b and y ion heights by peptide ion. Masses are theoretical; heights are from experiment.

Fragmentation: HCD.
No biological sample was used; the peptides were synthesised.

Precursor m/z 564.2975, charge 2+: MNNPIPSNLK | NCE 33
147.113[5.0] y1,
246.091[42.0] b2,
260.197[2.0] y2,
360.134[16.0] b3,
374.240[3.0] y3,
384.734[6.0] y7++,
441.756[3.0] y8++,
457.186[2.0] b4,
461.272[4.0] y4,
558.325[100.0] y5,
671.409[9.0] y6,
768.461[55.0] y7,
882.504[15.0] y8,
996.547[4.0] y9

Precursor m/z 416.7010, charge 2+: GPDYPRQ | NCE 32
147.076[3.0] y1,
155.081[17.0] b2,
270.108[33.0] b3,
303.178[100.0] y2,
388.190[10.0] y6++,
400.230[63.0] y3,
563.294[63.0] y4,
678.321[71.0] y5

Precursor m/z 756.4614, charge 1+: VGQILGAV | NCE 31
118.086[1.0] y1,
157.097[4.0] b2,
189.123[4.0] y2,
246.145[3.0] y3,
285.156[100.0] b3,
359.229[6.0] y4,
398.240[45.0] b4,
472.313[4.0] y5,
511.324[13.0] b5,
568.345[5.0] b6,
639.382[9.0] b7

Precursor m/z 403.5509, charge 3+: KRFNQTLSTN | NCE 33
133.061[100.0] y1,
234.108[8.0] y2,
273.661[3.0] b4++,
285.203[2.0] b2,
337.690[3.0] b5++,
388.214[22.0] b6++,
444.756[8.0] b7++,
488.272[5.0] b8++,
546.315[4.0] b4,
674.373[6.0] b5,
775.421[6.0] b6,
888.505[2.0] b7

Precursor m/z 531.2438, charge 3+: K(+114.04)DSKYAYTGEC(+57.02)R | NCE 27
175.119[2.0] y1,
261.110[3.0] y4++,
311.634[20.0] y5++,
335.150[14.0] y2,
358.172[9.0] b2,
368.685[3.0] b5++,
393.166[10.0] y6++,
404.203[12.0] b6++,
445.204[3.0] b3,
464.192[9.0] y3,
485.735[18.0] b7++,
510.216[3.0] y8++,
521.214[90.0] y4,
536.259[12.0] b8++,
573.299[5.0] b4,
574.264[2.0] y9++,
617.780[15.0] y10++,
622.261[100.0] y5,
675.293[14.0] y11++,
736.362[9.0] b5,
785.325[40.0] y6,
807.400[31.0] b6,
856.362[13.0] y7,
970.463[16.0] b7,
1019.425[7.0] y8

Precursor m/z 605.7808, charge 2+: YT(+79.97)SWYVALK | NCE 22
147.113[18.0] y1,
260.197[12.0] y2,
331.234[27.0] y3,
345.085[42.0] b2,
430.302[17.0] y4,
432.117[3.0] b3,
433.742[4.0] y7++,
593.366[31.0] y5,
618.196[6.0] b4,
779.445[31.0] y6,
781.259[4.0] b5,
866.477[100.0] y7,
880.328[2.0] b6,
951.365[2.0] b7,
1047.491[21.0] y8,
1064.449[2.0] b8